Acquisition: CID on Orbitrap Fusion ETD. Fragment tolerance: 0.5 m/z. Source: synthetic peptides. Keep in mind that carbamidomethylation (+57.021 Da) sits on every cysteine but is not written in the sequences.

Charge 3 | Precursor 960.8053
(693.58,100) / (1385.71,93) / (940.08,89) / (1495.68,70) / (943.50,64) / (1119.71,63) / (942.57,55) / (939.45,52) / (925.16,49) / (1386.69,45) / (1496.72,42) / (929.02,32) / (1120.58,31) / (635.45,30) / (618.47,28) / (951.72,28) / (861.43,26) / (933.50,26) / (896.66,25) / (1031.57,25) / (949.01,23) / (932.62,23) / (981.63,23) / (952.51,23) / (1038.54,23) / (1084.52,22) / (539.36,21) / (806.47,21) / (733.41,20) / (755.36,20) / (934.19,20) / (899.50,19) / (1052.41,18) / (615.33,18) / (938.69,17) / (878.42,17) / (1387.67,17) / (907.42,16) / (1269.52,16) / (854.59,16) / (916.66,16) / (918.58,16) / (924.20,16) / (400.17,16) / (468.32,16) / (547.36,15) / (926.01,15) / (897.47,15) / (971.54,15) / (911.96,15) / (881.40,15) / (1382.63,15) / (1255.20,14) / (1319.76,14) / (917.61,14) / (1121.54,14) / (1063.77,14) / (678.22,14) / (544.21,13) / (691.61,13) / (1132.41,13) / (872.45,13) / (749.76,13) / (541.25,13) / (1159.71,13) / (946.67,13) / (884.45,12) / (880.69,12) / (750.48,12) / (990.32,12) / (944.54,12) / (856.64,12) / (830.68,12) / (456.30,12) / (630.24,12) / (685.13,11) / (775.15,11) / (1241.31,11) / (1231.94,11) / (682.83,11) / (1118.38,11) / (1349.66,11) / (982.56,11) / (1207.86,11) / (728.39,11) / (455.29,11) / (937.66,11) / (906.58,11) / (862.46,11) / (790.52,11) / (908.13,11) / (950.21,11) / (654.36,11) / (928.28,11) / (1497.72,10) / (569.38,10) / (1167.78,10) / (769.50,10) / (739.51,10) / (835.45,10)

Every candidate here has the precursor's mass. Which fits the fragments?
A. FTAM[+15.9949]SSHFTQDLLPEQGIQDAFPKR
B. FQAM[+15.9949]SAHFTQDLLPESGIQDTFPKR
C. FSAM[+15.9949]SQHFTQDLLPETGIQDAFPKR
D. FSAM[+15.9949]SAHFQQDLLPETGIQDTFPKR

Answer A: FTAM[+15.9949]SSHFTQDLLPEQGIQDAFPKR.

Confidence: 99%
Peak annotations:
y3 400.17
y4 547.36
y5 618.47
b11²⁺ 635.45
y12²⁺ 693.58
y6 733.41
y14²⁺ 806.47
y7 861.43
y7 iso1 862.46
b8-H2O 907.42
y9 1031.57
y10 1159.71
b21²⁺ 1167.78
y21²⁺ 1207.86
b22²⁺ 1241.31
b11 1269.52
b12 1382.63
y12 1385.71
y12 iso1 1386.69
b13 1495.68
b13 iso1 1496.72